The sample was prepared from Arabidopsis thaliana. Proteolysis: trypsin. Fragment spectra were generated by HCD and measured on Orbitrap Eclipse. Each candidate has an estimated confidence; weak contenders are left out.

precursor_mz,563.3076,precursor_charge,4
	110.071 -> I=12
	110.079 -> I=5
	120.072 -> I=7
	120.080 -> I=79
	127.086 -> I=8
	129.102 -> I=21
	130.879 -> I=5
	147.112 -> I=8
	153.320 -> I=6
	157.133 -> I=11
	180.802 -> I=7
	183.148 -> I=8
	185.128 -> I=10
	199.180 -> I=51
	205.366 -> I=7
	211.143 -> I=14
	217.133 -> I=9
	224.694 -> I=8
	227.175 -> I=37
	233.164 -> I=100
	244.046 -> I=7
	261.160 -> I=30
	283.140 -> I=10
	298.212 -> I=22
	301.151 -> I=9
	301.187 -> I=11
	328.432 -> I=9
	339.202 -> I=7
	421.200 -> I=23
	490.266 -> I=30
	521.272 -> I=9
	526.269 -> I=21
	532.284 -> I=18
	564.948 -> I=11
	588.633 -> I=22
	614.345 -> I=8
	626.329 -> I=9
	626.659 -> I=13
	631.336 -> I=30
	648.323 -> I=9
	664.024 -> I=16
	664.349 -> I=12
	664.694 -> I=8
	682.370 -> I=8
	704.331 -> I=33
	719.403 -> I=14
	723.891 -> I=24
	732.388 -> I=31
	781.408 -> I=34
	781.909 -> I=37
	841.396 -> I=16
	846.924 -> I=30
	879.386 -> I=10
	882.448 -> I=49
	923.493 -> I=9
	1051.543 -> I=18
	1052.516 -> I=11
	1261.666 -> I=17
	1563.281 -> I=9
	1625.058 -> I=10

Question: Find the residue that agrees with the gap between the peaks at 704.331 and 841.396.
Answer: They sit 137.065 apart, and that matches histidine (H) (residue mass 137.059).

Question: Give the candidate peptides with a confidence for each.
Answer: FILLAMN(+0.98)GKPLPIHGDGSNVR
Certainty: 99%

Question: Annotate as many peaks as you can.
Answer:
110.071 → Imm-H
120.080 → Imm-F
157.133 → LA-CO internal
183.148 → PL-CO internal
185.128 → LA internal
199.180 → IL-CO internal
211.143 → PL internal
227.175 → IL internal
233.164 → a2+
261.160 → b2+
298.212 → LLA internal
301.151 → N(+0.98)GK internal
421.200 → y8++
521.272 → y15+++
526.269 → y10++
532.284 → y5+
588.633 → y17+++
626.329 → y18+++
626.659 → y18+++ iso1
631.336 → y12++
664.024 → y19+++
704.331 → y7+
723.891 → y14++
781.408 → y15++
781.909 → y15++ iso1
841.396 → y8+
846.924 → y16++
882.448 → y17++
1261.666 → y12+

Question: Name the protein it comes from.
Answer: Trifunctional UDP-glucose 4,6-dehydratase/UDP-4-keto-6-deoxy-D-glucose 3,5-epimerase/UDP-4-keto-L-rhamnose-reductase RHM3 (RHM3, Q9LH76), residues 203 to 223; it is shared, with other genes numbering 1.

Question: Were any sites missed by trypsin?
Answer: None were missed.